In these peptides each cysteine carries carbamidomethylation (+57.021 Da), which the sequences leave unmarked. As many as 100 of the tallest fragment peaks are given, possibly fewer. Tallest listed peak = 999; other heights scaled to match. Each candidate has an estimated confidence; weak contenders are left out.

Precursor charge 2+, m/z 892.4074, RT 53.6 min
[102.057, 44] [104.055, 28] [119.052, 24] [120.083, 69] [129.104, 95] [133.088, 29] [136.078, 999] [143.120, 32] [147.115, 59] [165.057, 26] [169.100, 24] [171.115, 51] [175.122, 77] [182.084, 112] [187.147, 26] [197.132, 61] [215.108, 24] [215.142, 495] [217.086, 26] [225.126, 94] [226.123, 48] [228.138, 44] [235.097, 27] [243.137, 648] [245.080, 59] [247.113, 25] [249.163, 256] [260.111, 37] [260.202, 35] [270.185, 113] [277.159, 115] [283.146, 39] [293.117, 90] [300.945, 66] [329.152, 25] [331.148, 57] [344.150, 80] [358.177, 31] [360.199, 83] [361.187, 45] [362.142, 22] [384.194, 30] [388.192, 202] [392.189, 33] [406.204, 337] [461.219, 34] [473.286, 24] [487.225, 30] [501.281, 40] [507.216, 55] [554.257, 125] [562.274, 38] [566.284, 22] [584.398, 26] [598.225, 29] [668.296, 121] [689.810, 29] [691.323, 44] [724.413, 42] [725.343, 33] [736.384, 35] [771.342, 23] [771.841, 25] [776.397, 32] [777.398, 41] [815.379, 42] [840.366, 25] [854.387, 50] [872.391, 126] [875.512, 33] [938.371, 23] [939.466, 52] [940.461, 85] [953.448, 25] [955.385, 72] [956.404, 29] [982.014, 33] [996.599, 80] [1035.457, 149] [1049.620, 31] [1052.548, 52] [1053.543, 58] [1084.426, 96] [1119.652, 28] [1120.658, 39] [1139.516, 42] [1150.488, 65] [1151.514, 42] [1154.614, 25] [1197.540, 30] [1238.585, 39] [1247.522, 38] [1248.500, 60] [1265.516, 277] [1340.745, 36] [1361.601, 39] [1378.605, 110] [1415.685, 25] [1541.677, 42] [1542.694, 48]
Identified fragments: 182.08 is y1+ +Y; 554.26 is y4+ +KDE; 668.30 is y5+ +N; 872.39 is y7+ +GF; 1035.46 is y8+ +Y; 1150.49 is y9+ +D; 1265.52 is y10+ +N(deam); 1378.61 is y11+ +L; 689.81 is y11++; 1541.68 is y12+ +Y; 771.34 is y12++; 243.14 is b2+ +EL; 406.20 is b3+ +Y; 293.12 is y2-H2O+; 854.39 is y7-H2O+; 1248.50 is y10-NH3+; 225.13 is b2-H2O+; 388.19 is b3-H2O+; 501.28 is b4-H2O+; 102.06 is a1+; 215.14 is a2+; 217.09 is int(DE-CO); 245.08 is int(DE); 249.16 is int(LY-CO); 277.16 is int(LY); 344.15 is int(LN(deam)D); 358.18 is int(NKD); 392.19 is int(YLN(deam)); 487.23 is int(NKDE); 507.22 is int(YLN(deam)D); 120.08 is imm(F); 136.08 is imm(Y); 771.84 is y12++ 13C
Proposed peptide: ELYLN(deam)DYGFNKDEY (confidence 99%)
Modified residues: deamidation on N5 | Mass error: +21.2 ppm | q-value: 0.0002 | Protein match: GTPase Era (era, A0A2X0PX26) | Residues: 291-304 | Measured neutral mass: 1782.800 Da

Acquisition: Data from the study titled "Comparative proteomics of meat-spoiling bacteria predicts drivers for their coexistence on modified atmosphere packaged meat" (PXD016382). Conditions of this sample: material: bacterial cells; medium: meat simulation medium; time: exponential growth phase. Proteolysis: trypsin. Recorded with HCD fragmentation (instrument: Q Exactive HF-X).